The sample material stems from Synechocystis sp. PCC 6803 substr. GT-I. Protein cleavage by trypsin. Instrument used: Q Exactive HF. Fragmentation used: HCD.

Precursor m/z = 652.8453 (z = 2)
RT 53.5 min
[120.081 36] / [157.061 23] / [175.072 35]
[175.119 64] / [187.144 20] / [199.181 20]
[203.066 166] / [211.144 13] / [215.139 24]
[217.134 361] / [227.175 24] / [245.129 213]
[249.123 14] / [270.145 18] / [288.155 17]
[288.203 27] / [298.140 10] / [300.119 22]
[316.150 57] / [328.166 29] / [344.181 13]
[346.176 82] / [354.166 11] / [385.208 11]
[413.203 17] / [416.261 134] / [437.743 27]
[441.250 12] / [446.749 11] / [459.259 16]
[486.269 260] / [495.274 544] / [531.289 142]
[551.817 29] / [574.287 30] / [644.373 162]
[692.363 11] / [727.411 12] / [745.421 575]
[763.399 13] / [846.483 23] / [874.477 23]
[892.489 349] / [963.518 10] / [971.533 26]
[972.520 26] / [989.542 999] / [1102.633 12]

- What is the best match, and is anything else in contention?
  SDIPFTLDQLR
P(correct): 99%

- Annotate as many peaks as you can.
  120.081 F immonium, 175.072 a2, 175.119 y1, 187.144 int. TL-CO, 203.066 b2, 211.144 int. IP, 215.139 int. TL, 217.134 int. PF-CO, 245.129 int. PF, 249.123 int. FT, 288.155 a3, 288.203 y2, 298.140 b3-H2O, 316.150 b3, 328.166 int. PFT-H2O, 346.176 int. PFT, 385.208 a4, 413.203 b4, 416.261 y3, 437.743 y7-H2O^2, 446.749 y7^2, 459.259 int. IPFT, 486.269 y8-H2O^2, 495.274 y8^2, 531.289 y4, 551.817 y9^2, 574.287 int. PFTLD, 644.373 y5, 727.411 y6-H2O, 745.421 y6, 874.477 y7-H2O, 892.489 y7, 971.533 y8-H2O, 972.520 y8-NH3, 989.542 y8, 1102.633 y9

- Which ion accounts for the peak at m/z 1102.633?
  That's y9 at m/z 1102.633, in other words the last 9 residues (IPFTLDQLR), charge 1+.

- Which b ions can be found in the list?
  b2, b3 and b4.

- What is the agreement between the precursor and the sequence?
  Since the calculated m/z is 652.8459, the error works out to -0.9 ppm.